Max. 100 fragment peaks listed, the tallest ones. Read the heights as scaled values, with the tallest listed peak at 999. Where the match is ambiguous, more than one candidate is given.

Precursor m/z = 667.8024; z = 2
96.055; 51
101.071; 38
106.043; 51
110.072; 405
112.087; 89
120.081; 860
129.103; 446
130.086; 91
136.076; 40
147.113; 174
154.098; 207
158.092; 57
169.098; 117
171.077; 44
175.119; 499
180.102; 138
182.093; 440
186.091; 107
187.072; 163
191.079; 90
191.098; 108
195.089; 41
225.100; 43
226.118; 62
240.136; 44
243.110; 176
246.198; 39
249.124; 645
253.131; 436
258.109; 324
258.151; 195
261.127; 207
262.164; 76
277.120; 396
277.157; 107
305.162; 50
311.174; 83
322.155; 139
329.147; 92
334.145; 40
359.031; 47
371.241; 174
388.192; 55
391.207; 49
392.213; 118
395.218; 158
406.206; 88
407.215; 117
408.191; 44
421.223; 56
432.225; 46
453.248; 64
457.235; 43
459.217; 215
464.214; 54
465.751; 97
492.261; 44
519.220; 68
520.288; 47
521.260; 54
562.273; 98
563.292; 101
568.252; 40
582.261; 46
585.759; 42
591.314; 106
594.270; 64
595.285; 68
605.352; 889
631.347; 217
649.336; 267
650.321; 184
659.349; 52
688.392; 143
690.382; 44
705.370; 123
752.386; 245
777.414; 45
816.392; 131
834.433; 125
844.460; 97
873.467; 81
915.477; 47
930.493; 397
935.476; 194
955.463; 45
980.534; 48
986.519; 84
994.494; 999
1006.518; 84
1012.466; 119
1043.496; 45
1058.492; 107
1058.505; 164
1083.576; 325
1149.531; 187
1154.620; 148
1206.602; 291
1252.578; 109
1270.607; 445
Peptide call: FEGGQM(ox)PLHM(ox)R
Reliability: 0.99
Could also be: none in contention
Molecular formula: C56H87N17O17S2 | Monoisotopic mass: 1333.5907 Da | Precursor error: -0.4 ppm | Intensity explained: 40% | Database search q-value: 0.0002 | From protein: Large ribosomal subunit protein uL15 (rplO, A0ABY3Z4L2) | Protein positions: 53-63 | Observed mass: 1333.590 Da
Ion assignments:
ion	m/z
imm Q	101.071
imm H	110.072
imm R-NH3	112.087
imm F	120.081
y1-NH3	158.092
y1	175.119
GGQ internal	243.110
a2	249.124
b2	277.120
y2	322.155
b3	334.145
y3-CH4SO	395.218
y3	459.217
y7-NH3^2	464.214
b5	519.220
y10-CH4SO^2	562.273
y10-NH3^2	585.759
y10^2	594.270
y5-CH4SO	605.352
y6-CH4SO	752.386
y6	816.392
y9-CH4SO	994.494
y9	1058.492

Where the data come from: The sample originates from Streptomyces rimosus subsp. rimosus. The sample: material: cells. The proteins had been digested by trypsin. Note that the instrument was Q Exactive HF. Multiply charged fragments may be listed at their singly charged m/z, since the data were charge-deconvoluted.